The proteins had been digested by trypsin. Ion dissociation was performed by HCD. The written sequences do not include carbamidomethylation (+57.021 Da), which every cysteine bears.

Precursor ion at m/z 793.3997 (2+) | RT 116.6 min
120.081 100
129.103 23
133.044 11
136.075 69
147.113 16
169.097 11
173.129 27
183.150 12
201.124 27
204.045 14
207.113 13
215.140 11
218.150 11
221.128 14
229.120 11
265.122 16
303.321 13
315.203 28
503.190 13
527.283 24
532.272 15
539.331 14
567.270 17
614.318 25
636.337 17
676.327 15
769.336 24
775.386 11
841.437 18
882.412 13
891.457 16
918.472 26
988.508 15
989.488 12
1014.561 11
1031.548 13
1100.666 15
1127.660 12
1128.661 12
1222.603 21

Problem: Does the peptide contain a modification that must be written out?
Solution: No.

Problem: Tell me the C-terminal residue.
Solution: Lysine [K].

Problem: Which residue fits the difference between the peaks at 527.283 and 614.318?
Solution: The difference is 87.035, which corresponds to serine (S), residue mass 87.032.

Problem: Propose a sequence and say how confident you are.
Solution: SLYSFFNISPDAPK, near certain

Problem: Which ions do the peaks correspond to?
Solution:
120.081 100 Imm-F
129.103 23 y1-H2O
133.044 11 unassigned
136.075 69 Imm-Y
147.113 16 y1
169.097 11 internal AP
173.129 27 a2
183.150 12 unassigned
201.124 27 b2
204.045 14 unassigned
207.113 13 unassigned
215.140 11 unassigned
218.150 11 unassigned
221.128 14 unassigned
229.120 11 unassigned
265.122 16 unassigned
303.321 13 unassigned
315.203 28 y3
503.190 13 unassigned
527.283 24 y5
532.272 15 unassigned
539.331 14 unassigned
567.270 17 unassigned
614.318 25 y6
636.337 17 unassigned
676.327 15 unassigned
769.336 24 unassigned
775.386 11 unassigned
841.437 18 y8
882.412 13 unassigned
891.457 16 unassigned
918.472 26 unassigned
988.508 15 y9
989.488 12 unassigned
1014.561 11 unassigned
1031.548 13 unassigned
1100.666 15 unassigned
1127.660 12 unassigned
1128.661 12 unassigned
1222.603 21 y11